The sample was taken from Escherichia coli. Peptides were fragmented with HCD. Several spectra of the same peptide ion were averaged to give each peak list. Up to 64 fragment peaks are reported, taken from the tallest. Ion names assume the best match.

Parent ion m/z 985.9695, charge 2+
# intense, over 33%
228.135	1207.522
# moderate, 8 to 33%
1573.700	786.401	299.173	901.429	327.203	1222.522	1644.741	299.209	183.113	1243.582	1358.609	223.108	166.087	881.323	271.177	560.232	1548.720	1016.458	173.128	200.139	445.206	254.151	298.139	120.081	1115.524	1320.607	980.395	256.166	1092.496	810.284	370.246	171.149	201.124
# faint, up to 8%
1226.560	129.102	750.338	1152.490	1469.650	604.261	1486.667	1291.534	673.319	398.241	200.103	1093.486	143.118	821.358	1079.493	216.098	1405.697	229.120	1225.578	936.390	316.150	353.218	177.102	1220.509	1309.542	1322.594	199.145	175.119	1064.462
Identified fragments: 120.081 Imm-F, 166.087 y1+, 171.149 int(VV-CO), 173.128 int(SL-CO), 183.113 int(SL-H2O), 199.145 int(VV), 200.139 a3+, 201.124 int(SL), 216.098 int(SQ), 223.108 y2+, 228.135 b3+, 229.120 int(DL), 256.166 int(GVV), 299.209 a4+, 327.203 b4+, 370.246 a5+, 398.241 b5+, 560.232 y5+, 673.319 y6+, 786.401 y7+, 901.429 y8+, 1016.458 y9+, 1115.524 y10+, 1225.578 y11-H2O+, 1226.560 y11-NH3+, 1243.582 y11+, 1358.609 y12+, 1469.650 y13-NH3+, 1486.667 y13+, 1548.720 b15+, 1573.700 y14+, 1644.741 y15+
Peptide candidates:
#1 AGVVASQDQVDDLLDSLGF with a sodium ion in place of a proton (+21.982 Da); the site is not settled, probability 0.99